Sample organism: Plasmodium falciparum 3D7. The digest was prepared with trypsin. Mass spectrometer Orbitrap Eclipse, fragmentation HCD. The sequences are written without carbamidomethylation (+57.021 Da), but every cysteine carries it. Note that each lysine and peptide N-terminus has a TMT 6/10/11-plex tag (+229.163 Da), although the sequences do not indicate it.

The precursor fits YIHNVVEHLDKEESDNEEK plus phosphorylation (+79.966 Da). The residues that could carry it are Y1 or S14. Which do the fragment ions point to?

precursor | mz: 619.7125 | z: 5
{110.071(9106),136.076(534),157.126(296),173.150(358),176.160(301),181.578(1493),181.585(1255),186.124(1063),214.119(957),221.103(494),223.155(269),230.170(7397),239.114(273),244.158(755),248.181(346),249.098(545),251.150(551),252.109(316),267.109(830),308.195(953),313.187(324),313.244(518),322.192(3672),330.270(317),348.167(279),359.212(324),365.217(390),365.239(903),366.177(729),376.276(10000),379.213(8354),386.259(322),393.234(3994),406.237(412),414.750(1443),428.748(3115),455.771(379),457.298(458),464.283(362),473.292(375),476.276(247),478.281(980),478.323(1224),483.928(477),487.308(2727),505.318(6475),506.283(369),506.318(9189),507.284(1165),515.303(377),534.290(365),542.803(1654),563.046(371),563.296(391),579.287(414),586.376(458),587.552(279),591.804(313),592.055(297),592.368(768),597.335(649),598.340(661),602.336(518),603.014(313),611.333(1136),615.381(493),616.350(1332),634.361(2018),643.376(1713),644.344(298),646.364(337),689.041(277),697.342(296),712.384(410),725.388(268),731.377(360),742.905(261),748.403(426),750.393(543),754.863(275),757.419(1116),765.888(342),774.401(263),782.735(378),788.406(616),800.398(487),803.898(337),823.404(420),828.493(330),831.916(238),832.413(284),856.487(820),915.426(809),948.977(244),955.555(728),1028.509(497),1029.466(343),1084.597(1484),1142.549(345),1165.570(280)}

It is on S14, making the peptide YIHNVVEHLDKEES[Phospho]DNEEK. A fit to b4²⁺ at 379.213, b1 at 393.234 and b2 at 506.318 is obtained with S14 and not with Y1.

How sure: confident
Fragment annotation:
H immonium: 110.071
Y immonium: 136.076
int(NV-CO): 186.124
int(NV): 214.119
int(IH-CO): 223.155
whole tag: 230.170
int(EH-CO): 239.114
y2-H2O²⁺: 244.158
int(EH-H2O): 249.098
int(IH): 251.150
int(HN): 252.109
int(EH): 267.109
b3-H2O²⁺: 313.187
b3²⁺: 322.192
int(VEH-H2O): 348.167
a1: 365.239
int(VEH): 366.177
y1: 376.276
b4²⁺: 379.213
b1: 393.234
b5²⁺: 428.748
int(DK): 473.292
b6²⁺: 478.281
a2: 478.323
b10³⁺: 483.928
y2-H2O: 487.308
y2: 505.318
b2: 506.318
b7-NH3²⁺: 534.290
b7²⁺: 542.803
int(LDK): 586.376
int(DKE): 602.336
b11³⁺: 603.014
b8²⁺: 611.333
a3: 615.381
y3-H2O: 616.350
y3: 634.361
b3: 643.376
b13³⁺: 689.041
b10²⁺: 725.388
y4-NH3: 731.377
y4: 748.403
b4: 757.419
y9-H3PO4²⁺: 774.401
a5: 828.493
y10-H3PO4²⁺: 831.916
y10-H3PO4²⁺ iso1: 832.413
b5: 856.487
b6: 955.555
b7: 1084.597